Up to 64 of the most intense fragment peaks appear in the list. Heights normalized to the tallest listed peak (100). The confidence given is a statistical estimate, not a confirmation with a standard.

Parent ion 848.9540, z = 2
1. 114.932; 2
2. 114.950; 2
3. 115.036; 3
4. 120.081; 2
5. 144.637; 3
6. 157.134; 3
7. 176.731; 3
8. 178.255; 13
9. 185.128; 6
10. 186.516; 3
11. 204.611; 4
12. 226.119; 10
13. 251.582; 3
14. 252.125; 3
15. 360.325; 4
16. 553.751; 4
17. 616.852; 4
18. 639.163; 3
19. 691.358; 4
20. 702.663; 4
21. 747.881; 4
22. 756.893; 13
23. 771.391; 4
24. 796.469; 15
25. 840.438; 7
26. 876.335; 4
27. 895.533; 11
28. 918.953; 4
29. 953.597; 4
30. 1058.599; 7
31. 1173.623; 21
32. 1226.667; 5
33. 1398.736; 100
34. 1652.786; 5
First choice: ALNPQDYVATVADALK(+8), 0.90
Theoretical neutral mass: 1695.8923 Da
Bond coverage: 6 of 15
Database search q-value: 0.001
Taxon: Homo sapiens
Observed mass: 1695.893 Da
Order not fixed by the main ion series: A1-L2, P4-Q5, A9-K16
Fragment matches: 1398.736: y13+; 1173.623: y11+; 796.469: y8+; 756.893: y14++; 895.533: y9+; 226.119: PQ internal; 1058.599: y10+; 840.438: prec-NH3++; 185.128: b2+; 691.358: y13-NH3++; 747.881: y14-H2O++; 157.134: a2+

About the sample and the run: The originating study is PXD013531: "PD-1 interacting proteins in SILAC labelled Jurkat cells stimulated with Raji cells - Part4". The sample originates from Homo sapiens. The sample: strain: Jurkat T cells with heavy-labelled Raji B cells; material: PD-1-OST affinity-purified complexes from cell lysate; extract: Strep-Tactin affinity purification. Proteins were digested with trypsin. These spectra were measured on Orbitrap Fusion Lumos. Multiply charged fragments may be listed at their singly charged m/z, since the data were charge-deconvoluted.